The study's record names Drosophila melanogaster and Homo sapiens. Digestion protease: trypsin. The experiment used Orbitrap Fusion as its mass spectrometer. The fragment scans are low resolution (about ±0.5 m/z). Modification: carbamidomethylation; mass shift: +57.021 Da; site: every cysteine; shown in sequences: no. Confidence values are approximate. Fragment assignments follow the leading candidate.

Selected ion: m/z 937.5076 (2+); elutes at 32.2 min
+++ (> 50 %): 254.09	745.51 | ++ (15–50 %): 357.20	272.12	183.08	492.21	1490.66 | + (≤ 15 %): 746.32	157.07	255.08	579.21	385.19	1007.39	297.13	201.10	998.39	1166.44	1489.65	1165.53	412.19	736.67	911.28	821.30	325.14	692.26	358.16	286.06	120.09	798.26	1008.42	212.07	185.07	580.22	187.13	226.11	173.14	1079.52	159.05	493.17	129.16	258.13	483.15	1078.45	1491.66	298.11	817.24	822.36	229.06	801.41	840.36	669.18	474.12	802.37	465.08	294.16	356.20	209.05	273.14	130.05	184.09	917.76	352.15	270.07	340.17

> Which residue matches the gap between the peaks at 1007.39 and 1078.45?
Gap 71.06: alanine (A), residue mass 71.04.

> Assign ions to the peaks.
y2 +FK 294.16 | y4 +PT 492.21 | y5 +S 579.21 | y6 +L 692.26 | y7 +E 821.30 | y8 +W 1007.39 | y9 +A 1078.45 | y10 +S 1165.53 | y14 1489.65 | y14²⁺ 745.51 | b2 +VT 201.10 | b3 +A 272.12 | b4 +I 385.19 | y4-H2O 474.12 | b2-H2O 183.08 | b3-H2O 254.09 | a2 173.14 | a4 357.20 | imm F 120.09 | imm W 159.05 | y4 M+1 493.17 | y5 M+1 580.22 | y7 M+1 822.36 | y8 M+1 1008.42

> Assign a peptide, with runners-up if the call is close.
{"VTAIPGGLSAWELSPTFK": "99%"}

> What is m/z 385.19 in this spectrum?
At m/z 385.19 the ion is b4, which denotes the first 4 residues (VTAI), charge 1+.